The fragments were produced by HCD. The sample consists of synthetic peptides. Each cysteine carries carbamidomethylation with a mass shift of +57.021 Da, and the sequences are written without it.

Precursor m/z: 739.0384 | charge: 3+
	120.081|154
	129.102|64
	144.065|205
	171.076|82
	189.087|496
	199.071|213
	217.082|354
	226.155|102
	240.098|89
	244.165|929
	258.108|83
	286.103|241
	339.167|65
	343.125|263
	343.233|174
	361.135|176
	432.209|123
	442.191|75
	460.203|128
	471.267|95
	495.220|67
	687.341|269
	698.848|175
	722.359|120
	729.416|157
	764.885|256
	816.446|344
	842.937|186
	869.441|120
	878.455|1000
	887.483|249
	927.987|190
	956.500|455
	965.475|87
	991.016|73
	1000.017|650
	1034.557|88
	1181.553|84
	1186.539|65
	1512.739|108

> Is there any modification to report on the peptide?
No, none to report.

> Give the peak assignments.
mz,ion
244.165,y2
343.233,y3
729.416,y7
816.446,y8
887.483,y9
1034.557,y10
764.885,y15^2
842.937,y16^2
878.455,y17^2
927.987,y18^2
956.500,y19^2
1000.017,y20^2
217.082,b2
361.135,b4
460.203,b5
687.341,b7
1181.553,b12
129.102,y1-H2O
226.155,y2-H2O
869.441,y17-H2O^2
991.016,y20-H2O^2
199.071,b2-H2O
286.103,b3-H2O
343.125,b4-H2O
442.191,b5-H2O
189.087,a2
432.209,a5
495.220,internal PPGQD
120.081,imm. F

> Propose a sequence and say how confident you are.
1. DTSGVARPPGQDFASGTLDVPK - high